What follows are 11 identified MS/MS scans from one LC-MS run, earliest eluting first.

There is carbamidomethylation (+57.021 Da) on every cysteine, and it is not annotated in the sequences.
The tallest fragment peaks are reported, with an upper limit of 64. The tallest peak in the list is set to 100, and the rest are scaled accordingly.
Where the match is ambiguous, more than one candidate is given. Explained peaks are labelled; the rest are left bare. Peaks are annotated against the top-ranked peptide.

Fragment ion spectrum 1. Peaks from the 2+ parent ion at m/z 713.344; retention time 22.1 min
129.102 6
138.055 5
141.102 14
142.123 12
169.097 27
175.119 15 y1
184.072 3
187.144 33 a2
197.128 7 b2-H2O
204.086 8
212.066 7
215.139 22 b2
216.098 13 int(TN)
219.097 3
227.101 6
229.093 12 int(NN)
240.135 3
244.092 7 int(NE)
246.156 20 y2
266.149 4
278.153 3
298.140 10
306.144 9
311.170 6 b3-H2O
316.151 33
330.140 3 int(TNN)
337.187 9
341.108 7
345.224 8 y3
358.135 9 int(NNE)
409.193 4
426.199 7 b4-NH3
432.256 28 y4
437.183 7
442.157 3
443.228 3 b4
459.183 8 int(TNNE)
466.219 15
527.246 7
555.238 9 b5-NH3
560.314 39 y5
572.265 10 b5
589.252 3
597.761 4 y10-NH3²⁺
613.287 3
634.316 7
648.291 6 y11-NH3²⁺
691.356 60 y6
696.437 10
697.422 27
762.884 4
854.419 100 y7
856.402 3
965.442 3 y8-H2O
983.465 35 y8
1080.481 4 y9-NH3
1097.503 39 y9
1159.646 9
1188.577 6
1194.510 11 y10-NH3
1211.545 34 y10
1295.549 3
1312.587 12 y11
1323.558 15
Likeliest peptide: ITNNEYMQSVAR
Conf.: 99%
Alternative assignments: n/a
Bond coverage: 11 of 11

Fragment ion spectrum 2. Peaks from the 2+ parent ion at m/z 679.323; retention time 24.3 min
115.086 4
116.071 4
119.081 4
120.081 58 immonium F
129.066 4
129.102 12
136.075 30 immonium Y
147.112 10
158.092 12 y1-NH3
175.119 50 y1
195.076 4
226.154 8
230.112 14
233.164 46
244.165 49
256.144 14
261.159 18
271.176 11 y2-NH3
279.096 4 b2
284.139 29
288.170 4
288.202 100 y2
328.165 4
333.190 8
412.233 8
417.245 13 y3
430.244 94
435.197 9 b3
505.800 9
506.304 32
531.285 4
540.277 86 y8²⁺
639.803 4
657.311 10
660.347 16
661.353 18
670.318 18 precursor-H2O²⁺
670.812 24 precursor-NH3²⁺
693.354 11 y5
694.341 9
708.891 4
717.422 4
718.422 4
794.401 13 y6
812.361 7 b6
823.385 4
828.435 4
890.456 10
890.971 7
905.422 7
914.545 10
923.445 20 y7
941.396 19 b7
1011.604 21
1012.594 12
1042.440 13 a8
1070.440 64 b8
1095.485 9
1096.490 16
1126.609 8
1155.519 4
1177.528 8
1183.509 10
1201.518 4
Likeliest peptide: YDRETFEELR
Conf.: 99%
Alternative assignments: n/a
Bond coverage: 8 of 9

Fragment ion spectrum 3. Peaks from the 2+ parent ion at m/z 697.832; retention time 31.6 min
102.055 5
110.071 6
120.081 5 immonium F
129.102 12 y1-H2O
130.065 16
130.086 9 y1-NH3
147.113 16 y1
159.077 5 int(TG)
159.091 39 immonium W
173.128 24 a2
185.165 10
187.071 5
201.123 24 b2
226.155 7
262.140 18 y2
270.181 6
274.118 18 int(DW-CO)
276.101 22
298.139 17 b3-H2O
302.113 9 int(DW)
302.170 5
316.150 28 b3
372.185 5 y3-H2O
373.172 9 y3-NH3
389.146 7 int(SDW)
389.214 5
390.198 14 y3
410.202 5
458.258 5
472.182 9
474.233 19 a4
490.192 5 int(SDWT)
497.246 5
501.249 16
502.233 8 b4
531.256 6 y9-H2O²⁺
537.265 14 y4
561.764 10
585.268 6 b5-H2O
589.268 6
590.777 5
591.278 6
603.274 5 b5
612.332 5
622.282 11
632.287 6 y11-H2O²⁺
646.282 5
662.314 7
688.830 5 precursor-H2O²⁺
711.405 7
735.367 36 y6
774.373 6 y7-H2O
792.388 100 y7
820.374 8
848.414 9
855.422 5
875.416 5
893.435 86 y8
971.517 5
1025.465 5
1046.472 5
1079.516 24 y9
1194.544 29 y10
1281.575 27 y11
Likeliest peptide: ISDWTGPTFQDK
Conf.: 99%
Alternative assignments: n/a
Bond coverage: 10 of 11

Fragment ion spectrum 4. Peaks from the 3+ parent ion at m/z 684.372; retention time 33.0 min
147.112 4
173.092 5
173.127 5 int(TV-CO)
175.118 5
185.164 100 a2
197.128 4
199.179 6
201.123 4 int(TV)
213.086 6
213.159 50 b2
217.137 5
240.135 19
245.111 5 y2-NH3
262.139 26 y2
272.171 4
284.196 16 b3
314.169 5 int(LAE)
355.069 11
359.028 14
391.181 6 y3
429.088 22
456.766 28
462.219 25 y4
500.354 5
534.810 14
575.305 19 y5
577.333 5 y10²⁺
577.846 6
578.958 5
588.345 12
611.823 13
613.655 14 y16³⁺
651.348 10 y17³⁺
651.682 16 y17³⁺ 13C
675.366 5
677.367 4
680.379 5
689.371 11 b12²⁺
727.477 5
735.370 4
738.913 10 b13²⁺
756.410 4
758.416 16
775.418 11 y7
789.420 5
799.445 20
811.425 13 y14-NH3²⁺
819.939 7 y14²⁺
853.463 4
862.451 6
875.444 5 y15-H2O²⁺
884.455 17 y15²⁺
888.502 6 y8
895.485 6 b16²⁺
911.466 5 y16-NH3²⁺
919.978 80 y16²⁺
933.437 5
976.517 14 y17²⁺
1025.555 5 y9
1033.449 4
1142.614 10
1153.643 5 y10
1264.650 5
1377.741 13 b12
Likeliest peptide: VLAEQELDKHLTVIAEKD
Conf.: 99%
Alternative assignments: n/a
Bond coverage: 13 of 17

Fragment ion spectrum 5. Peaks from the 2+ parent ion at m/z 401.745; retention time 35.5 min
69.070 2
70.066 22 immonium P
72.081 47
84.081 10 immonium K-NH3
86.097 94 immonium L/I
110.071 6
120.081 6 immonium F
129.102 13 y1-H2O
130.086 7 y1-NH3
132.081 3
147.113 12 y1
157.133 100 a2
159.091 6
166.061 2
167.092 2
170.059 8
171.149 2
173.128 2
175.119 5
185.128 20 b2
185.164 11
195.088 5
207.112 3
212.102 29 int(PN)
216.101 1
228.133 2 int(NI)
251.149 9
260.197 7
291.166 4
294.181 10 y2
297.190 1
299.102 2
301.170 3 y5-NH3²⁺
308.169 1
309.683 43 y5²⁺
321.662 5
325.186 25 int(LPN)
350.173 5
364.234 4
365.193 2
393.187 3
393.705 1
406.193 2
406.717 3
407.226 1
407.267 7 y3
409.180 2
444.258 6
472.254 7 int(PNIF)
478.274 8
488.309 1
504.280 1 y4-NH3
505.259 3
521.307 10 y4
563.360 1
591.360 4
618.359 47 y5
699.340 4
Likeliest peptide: ALPNIFK
Conf.: 95%
Alternative assignments: n/a
Bond coverage: 5 of 6

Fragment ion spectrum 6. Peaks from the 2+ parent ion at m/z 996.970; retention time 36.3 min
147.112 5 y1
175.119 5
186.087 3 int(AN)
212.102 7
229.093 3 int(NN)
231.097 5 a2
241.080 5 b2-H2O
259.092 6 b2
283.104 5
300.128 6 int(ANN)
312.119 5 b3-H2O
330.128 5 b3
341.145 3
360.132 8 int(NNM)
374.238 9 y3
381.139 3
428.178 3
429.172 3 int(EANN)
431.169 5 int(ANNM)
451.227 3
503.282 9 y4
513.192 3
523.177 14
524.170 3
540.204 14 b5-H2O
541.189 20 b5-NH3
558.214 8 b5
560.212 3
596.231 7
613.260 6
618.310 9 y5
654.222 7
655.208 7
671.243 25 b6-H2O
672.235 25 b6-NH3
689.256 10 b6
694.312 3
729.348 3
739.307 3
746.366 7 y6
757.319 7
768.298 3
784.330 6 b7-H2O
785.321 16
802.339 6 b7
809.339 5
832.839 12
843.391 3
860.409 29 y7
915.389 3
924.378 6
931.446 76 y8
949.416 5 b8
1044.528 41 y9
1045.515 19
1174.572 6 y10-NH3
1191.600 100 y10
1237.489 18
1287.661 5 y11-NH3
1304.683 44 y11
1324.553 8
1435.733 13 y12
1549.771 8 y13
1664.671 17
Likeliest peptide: EEANNMIFIANQDENIK
Conf.: 99%
Alternative assignments: n/a
Bond coverage: 14 of 16

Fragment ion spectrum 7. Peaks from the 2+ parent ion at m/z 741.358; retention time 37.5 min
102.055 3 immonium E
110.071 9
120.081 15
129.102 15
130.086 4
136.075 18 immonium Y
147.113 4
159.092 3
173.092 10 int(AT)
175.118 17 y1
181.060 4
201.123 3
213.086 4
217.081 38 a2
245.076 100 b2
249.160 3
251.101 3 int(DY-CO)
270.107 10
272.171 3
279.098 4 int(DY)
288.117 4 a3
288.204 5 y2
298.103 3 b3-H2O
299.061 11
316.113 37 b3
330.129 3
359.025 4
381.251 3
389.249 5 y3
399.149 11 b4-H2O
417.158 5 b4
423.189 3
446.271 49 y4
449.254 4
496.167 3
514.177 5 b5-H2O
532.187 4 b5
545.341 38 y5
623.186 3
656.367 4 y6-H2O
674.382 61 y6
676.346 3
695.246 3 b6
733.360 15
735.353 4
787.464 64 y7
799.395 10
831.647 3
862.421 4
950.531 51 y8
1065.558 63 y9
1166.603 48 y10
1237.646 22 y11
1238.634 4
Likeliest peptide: DEATDYLEVGTLR
Conf.: 99%
Alternative assignments: n/a
Bond coverage: 11 of 12

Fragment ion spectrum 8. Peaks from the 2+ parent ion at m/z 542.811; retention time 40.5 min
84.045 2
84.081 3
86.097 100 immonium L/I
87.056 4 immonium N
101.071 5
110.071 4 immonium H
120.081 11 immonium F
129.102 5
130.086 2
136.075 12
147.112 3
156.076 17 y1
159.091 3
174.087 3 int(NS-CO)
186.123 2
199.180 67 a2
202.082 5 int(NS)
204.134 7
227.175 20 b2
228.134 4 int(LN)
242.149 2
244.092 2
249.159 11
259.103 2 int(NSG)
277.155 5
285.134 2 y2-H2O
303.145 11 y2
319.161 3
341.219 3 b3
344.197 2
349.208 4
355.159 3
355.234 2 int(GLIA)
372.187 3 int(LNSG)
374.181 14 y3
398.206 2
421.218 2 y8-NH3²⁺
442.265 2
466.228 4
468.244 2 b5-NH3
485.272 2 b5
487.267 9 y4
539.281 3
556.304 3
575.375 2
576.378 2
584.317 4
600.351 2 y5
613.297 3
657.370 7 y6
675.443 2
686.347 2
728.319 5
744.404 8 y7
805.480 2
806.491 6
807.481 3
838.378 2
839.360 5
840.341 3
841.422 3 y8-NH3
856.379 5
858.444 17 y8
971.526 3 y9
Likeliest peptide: LLNSGLIAFH
Conf.: 99%
Alternative assignments: n/a
Bond coverage: 9 of 9

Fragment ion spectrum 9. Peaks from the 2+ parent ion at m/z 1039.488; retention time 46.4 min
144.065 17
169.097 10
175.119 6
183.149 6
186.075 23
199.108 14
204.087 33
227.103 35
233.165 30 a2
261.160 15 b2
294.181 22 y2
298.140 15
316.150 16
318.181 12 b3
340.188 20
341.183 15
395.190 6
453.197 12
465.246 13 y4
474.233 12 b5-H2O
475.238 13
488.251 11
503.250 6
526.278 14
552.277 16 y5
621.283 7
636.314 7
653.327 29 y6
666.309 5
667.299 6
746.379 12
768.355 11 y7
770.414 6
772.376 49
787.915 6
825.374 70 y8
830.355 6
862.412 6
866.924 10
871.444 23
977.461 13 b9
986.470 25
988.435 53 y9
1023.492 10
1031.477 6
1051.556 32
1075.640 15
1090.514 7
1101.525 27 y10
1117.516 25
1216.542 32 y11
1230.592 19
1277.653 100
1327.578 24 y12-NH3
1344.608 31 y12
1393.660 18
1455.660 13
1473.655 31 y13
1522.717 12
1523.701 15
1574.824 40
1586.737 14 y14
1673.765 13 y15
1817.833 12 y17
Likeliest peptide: LFGSSLEQDLYGDTSGNFK
Conf.: 99%
Alternative assignments: n/a
Bond coverage: 15 of 18

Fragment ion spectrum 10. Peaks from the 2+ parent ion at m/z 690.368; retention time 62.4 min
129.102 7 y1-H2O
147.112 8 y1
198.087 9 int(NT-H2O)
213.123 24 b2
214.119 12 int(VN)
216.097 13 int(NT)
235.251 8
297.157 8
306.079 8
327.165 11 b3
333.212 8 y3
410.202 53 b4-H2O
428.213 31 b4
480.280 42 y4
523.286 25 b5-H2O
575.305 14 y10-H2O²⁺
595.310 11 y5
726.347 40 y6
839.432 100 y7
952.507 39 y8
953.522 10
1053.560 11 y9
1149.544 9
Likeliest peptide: (+42.01)-AVNTILMDFSVK
Conf.: 99%
Alternative assignments: n/a
Bond coverage: 9 of 11

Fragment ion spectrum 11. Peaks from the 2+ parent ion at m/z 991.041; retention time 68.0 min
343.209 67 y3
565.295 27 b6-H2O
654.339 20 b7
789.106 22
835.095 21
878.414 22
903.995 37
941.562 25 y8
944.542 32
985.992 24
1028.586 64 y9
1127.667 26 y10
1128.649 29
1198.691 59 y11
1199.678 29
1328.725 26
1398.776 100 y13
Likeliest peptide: GLDPSIAEAVSSLLWVAPR
Conf.: 90%
Alternative assignments: n/a
Bond coverage: 7 of 18

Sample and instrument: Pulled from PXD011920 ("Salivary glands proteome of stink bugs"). Comparative proteomics of salivary glands from two phytophagous stink bugs, the invasive brown marmorated stink bug and the native southern green stink bug, to characterise salivary proteins potentially involved in plant-insect interactions. Salivary glands were dissected from mature females of each species and analysed by LC-MS/MS. Conditions of this sample: material: salivary glands (mature females); extract: soluble protein, trypsin digest. The proteins underwent trypsin digestion. The instrument was Q Exactive Plus.